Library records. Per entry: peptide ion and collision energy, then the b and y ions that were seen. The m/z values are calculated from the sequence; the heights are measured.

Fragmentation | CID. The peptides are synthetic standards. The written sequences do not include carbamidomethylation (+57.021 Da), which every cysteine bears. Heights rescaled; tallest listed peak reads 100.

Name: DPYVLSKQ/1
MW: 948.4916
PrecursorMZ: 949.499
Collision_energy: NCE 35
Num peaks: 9
362.203 4 y3
376.150 10 b3
475.219 21 b4
574.356 6 y5
588.303 31 b5
675.335 25 b6
737.419 4 y6
803.430 15 b7
834.472 100 y7

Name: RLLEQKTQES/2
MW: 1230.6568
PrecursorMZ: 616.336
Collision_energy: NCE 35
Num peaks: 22
235.092 1 y2
270.192 5 b2
363.151 7 y3
383.277 35 b3
384.740 1 b6^2
425.201 3 y7^2
435.264 7 b7^2
464.199 13 y4
481.743 25 y8^2
499.293 23 b8^2
512.319 75 b4
538.285 4 y9^2
563.814 67 b9^2
592.294 16 y5
640.378 67 b5
720.352 15 y6
768.473 100 b6
849.395 4 y7
869.520 26 b7
962.479 5 y8
997.579 8 b8
1075.563 2 y9

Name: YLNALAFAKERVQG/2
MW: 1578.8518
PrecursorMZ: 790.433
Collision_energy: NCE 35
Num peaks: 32
277.155 4 b2
303.166 4 y3
391.198 11 b3
394.225 1 y7^2
459.267 24 y4
462.235 16 b4
467.759 3 y8^2
496.782 2 b9^2
503.277 5 y9^2
559.819 8 y10^2
561.303 3 b10^2
575.319 8 b5
588.310 35 y5
595.338 9 y11^2
639.354 23 b11^2
646.356 11 b6
652.359 46 y12^2
688.888 37 b12^2
708.902 10 y13^2
716.405 48 y6
752.917 29 b13^2
793.424 1 b7
864.461 7 b8
934.510 88 y8
992.556 2 b9
1005.548 100 y9
1118.632 35 y10
1121.599 12 b10
1189.669 9 y11
1277.700 4 b11
1303.712 7 y12
1376.769 6 b12

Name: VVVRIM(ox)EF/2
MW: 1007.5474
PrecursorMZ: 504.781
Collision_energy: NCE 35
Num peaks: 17
166.086 12 y1
199.144 31 b2
295.129 10 y2
298.213 3 b3
357.720 2 b6^2
405.713 3 y6^2
422.241 27 b7^2
442.164 11 y3
454.314 11 b4
455.247 5 y7^2
555.248 8 y4
567.398 15 b5
711.349 15 y5
714.433 50 b6
810.418 100 y6
843.476 32 b7
909.486 3 y7

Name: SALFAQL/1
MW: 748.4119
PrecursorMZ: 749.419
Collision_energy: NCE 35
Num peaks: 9
260.160 4 y2
272.160 3 b3
331.198 7 y3
419.229 13 b4
478.266 13 y4
490.266 47 b5
591.350 19 y5
618.325 100 b6
662.387 1 y6

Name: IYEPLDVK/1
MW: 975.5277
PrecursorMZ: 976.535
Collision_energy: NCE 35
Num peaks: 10
361.208 7 y3
406.197 3 b3
474.292 2 y4
503.250 3 b4
571.345 100 y5
616.334 2 b5
700.388 9 y6
731.361 25 b6
830.429 24 b7
863.451 5 y7

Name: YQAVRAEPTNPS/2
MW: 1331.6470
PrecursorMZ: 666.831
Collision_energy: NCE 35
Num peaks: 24
203.103 21 y2
292.129 6 b2
317.146 5 y3
363.166 4 b3
418.193 2 y4
436.217 1 y8^2
462.235 3 b4
508.762 2 b9^2
515.246 65 y5
521.270 4 y10^2
565.783 30 b10^2
585.299 2 y11^2
614.309 30 b11^2
618.336 8 b5
644.289 7 y6
689.373 8 b6
715.326 3 y7
818.416 90 b7
871.427 9 y8
915.468 4 b8
970.495 4 y9
1016.516 11 b9
1041.532 16 y10
1130.559 100 b10

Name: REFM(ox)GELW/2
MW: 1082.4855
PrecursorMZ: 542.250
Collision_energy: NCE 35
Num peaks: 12
205.097 37 y1
318.181 25 y2
319.142 4 b5^2
383.663 2 b6^2
433.219 2 b3
440.205 12 b7^2
504.245 5 y4
580.255 7 b4
637.276 2 b5
651.281 2 y5
766.319 36 b6
879.403 100 b7

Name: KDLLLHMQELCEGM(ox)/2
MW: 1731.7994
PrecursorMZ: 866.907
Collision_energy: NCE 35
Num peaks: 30
244.129 3 b2
352.117 7 y3
357.213 14 b3
470.297 19 b4
512.148 41 y4
554.795 2 b9^2
583.381 49 b5
611.337 8 b10^2
625.232 25 y5
691.352 25 b11^2
720.440 69 b6
745.346 2 y12^2
754.275 14 y6
755.873 61 b12^2
784.384 53 b13^2
802.859 10 y13^2
851.481 49 b7
882.333 14 y7
979.539 49 b8
1013.374 39 y8
1108.582 53 b9
1150.433 100 y9
1221.666 98 b10
1263.517 34 y10
1376.601 8 y11
1381.697 34 b11
1489.685 12 y12
1510.739 17 b12
1567.761 8 b13
1604.712 5 y13

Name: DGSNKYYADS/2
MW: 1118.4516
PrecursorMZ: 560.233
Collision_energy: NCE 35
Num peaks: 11
221.077 15 y2
251.616 7 b5^2
292.114 3 y3
450.198 3 b8^2
455.177 6 y4
502.226 3 b5
507.712 100 b9^2
665.289 6 b6
828.352 11 b7
899.389 28 b8
1014.416 7 b9